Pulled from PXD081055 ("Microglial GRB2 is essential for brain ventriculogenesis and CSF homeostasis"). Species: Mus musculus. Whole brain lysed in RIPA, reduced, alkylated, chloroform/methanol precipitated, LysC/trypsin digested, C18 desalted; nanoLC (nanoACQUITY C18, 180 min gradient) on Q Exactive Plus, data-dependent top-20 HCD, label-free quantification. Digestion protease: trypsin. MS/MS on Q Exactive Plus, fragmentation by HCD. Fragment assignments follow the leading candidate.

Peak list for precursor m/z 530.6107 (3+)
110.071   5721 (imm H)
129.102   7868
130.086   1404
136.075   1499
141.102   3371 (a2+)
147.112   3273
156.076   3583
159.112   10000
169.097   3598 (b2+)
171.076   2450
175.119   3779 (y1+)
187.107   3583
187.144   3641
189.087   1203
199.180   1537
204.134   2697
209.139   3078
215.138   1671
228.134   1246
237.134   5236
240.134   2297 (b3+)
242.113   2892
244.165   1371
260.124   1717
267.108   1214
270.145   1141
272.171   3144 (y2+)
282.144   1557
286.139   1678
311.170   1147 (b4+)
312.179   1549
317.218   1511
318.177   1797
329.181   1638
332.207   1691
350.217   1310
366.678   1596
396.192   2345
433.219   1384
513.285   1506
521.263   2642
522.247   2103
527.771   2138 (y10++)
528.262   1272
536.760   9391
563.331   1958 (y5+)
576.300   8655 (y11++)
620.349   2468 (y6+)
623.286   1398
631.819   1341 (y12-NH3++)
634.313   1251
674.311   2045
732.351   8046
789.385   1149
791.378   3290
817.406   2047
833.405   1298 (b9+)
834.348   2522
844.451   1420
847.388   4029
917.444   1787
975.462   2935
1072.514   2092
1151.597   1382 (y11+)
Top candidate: APAAQPPAEHGPPPPR
Posterior probability: 0.99
Molecular formula: C71H108N22O20; Calculated monoisotopic mass: 1588.8110 Da; Error: -0.5 ppm; Share of listed intensity explained: 24%; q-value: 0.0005; Order not shown by the fragments: A1-P2, P7-E9